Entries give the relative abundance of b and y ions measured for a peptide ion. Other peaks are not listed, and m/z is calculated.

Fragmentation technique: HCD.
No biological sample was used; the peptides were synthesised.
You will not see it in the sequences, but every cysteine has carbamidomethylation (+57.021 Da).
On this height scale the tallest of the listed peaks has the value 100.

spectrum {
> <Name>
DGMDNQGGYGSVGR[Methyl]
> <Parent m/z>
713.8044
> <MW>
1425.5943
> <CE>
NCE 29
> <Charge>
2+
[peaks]
766.384  100% y8;
489.278  35% y5;
709.363  25% y7;
894.443  21% y9;
652.341  17% y6;
1008.486  17% y10;
1123.513  17% y11;
246.156  15% y2;
533.166  11% b5;
419.123  9% b4;
661.225  8% b6;
304.096  7% b3;
345.224  7% y3;
432.257  7% y4;
189.135  4% y1;
173.056  1% b2;
447.725  1% y9^2+;
627.780  1% y12^2+
}

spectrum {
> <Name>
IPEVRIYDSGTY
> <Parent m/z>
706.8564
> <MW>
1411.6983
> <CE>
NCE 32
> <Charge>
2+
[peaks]
182.081  100% y1;
283.129  52% y2;
1299.622  47% y11;
986.531  39% b8;
1130.584  38% b10;
650.314  35% y11^2+;
1202.569  32% y10;
1073.526  31% y9;
595.356  22% b5;
537.267  17% y9^2+;
1231.632  15% b11;
974.458  14% y8;
871.504  13% b7;
211.144  9% b2;
340.187  7% b3;
708.440  6% b6;
565.796  5% b10^2+;
616.320  5% b11^2+;
340.150  4% y3;
427.182  2% y4;
439.255  2% b4;
493.769  2% b8^2+
}

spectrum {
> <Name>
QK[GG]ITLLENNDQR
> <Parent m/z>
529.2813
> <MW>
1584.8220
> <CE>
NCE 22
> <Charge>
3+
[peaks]
646.290  100% y5;
775.333  94% y6;
698.420  73% b5;
532.247  40% y4;
811.504  35% b6;
444.712  25% y7^2+;
303.178  24% y2;
418.204  21% y3;
406.255  20% b6^2+;
470.777  20% b7^2+;
388.170  17% y6^2+;
323.649  16% y5^2+;
940.546  16% b7;
888.417  15% y7;
585.336  12% b4;
175.119  9% y1;
349.713  6% b5^2+;
584.820  4% b9^2+;
642.333  4% b10^2+;
484.288  3% b3;
527.798  3% b8^2+;
608.320  3% y10^2+;
266.627  2% y4^2+;
371.204  2% b2;
501.254  2% y8^2+
}

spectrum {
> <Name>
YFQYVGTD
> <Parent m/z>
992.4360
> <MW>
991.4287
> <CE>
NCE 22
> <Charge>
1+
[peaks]
701.329  100% b5;
602.261  82% b4;
439.198  69% b3;
554.246  31% y5;
859.398  25% b7;
758.351  23% b6;
682.304  20% y6;
311.139  5% b2
}

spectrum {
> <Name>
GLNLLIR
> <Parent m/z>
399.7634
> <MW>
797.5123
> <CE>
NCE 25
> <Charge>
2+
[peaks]
628.414  100% y5;
401.287  43% y3;
514.371  29% y4;
171.113  24% b2;
288.203  19% y2;
285.156  18% b3;
175.119  9% y1;
398.240  5% b4;
314.711  4% y5^2+;
371.253  2% y6^2+;
511.324  2% b5
}

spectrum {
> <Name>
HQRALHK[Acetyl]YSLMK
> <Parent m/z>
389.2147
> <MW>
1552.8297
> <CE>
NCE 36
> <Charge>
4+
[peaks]
457.259  100% b7^2+;
147.113  88% y1;
372.207  88% b6^2+;
606.347  77% b5;
278.153  68% y2;
743.406  52% b6;
478.269  30% y4;
303.677  20% b5^2+;
493.263  19% b4;
266.125  15% b2;
538.791  15% b8^2+;
305.175  14% b7^3+;
641.333  14% y5;
422.226  13% b3;
391.237  8% y3;
211.617  6% b3^2+;
247.135  5% b4^2+;
582.307  5% b9^2+
}

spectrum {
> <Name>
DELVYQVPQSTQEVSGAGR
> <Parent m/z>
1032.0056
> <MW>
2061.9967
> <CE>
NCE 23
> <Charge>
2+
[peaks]
1216.592  100% y12;
847.420  51% b7;
358.161  22% b3;
457.229  21% b4;
748.351  17% b6;
803.895  13% y15^2+;
1315.660  11% y13;
620.293  9% b5;
447.231  8% y5;
232.140  5% y2;
608.799  5% y12^2+;
991.480  5% y10;
904.448  4% y9;
1443.719  4% y14;
245.077  3% b2;
360.199  3% y4;
175.119  2% y1;
546.299  2% y6;
803.401  2% y8;
853.429  2% y16^2+
}

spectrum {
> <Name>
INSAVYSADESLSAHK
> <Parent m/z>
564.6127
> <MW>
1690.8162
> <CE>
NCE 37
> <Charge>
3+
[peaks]
1044.496  100% y10;
284.172  71% y2;
442.241  69% y4;
642.357  63% y6;
1207.559  63% y11;
886.427  61% y8;
228.134  57% b2;
957.464  50% y9;
147.113  48% y1;
771.400  43% y7;
555.325  32% y5;
355.209  24% y3;
604.283  18% y11^2+;
315.166  15% b3;
386.203  13% b4;
522.751  13% y10^2+;
1306.627  10% y12;
479.235  8% y9^2+;
485.272  6% b5;
689.336  6% y13^2+;
443.717  5% y8^2+
}

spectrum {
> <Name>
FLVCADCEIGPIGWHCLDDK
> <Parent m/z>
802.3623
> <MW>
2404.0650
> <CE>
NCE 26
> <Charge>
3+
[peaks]
261.160  100% b2;
1023.429  81% y17^2+;
1072.964  65% y18^2+;
943.414  47% y16^2+;
1297.599  29% y11;
907.895  23% y15^2+;
262.140  20% y2;
850.382  20% y14^2+;
1030.441  20% y8;
649.303  19% y11^2+;
360.228  15% b3;
787.340  13% y6;
650.281  12% y5;
620.793  10% y10^2+;
1240.578  10% y10;
705.845  9% y12^2+;
147.113  6% y1;
377.167  6% y3;
770.367  6% y13^2+;
1129.987  6% b19^2+;
1410.683  6% y12;
973.420  5% y7;
995.396  5% b8;
515.724  4% y8^2+;
520.259  4% b4;
1129.506  4% y19^2+;
490.251  3% y4;
591.296  3% b5;
1165.502  2% b10;
1539.726  2% y13;
572.266  1% y9^2+;
1108.480  1% b9;
1143.525  1% y9
}

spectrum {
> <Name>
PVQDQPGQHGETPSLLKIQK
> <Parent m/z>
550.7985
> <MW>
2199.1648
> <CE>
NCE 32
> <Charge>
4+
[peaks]
816.957  100% y15^2+;
197.128  67% b2;
637.792  62% b12^2+;
629.434  58% y5;
463.805  48% y8^2+;
516.350  47% y4;
147.113  40% y1;
926.603  38% y8;
388.255  30% y3;
544.974  30% y15^3+;
568.273  30% b5;
440.214  27% b4;
675.891  27% y12^2+;
938.500  23% y17^2+;
275.171  22% y2;
325.187  22% b3;
829.551  22% y7;
450.930  20% y12^3+;
729.834  20% b14^2+;
742.519  18% y6;
587.268  17% b11^2+;
607.361  15% y11^2+;
315.221  12% y5^2+;
668.688  12% y18^3+;
722.347  12% b7;
494.236  10% b9^2+;
514.329  10% y9^2+;
768.431  10% y14^2+;
626.002  8% y17^3+;
1027.651  8% y9;
371.763  7% y6^2+;
786.376  7% b15^2+;
850.405  7% b8;
1213.715  7% y11;
258.679  5% y4^2+;
701.711  5% y19^3+;
1156.694  5% y10
}

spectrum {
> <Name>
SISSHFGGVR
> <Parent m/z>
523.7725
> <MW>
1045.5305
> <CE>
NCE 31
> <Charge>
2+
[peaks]
846.422  100% y8;
423.714  87% y8^2+;
535.299  42% y5;
336.682  36% y6^2+;
672.358  31% y6;
201.123  26% b2;
759.390  23% y7;
380.198  21% y7^2+;
388.230  21% y4;
175.119  19% y1;
480.257  13% y9^2+;
288.155  6% b3;
512.246  5% b5;
659.315  5% b6
}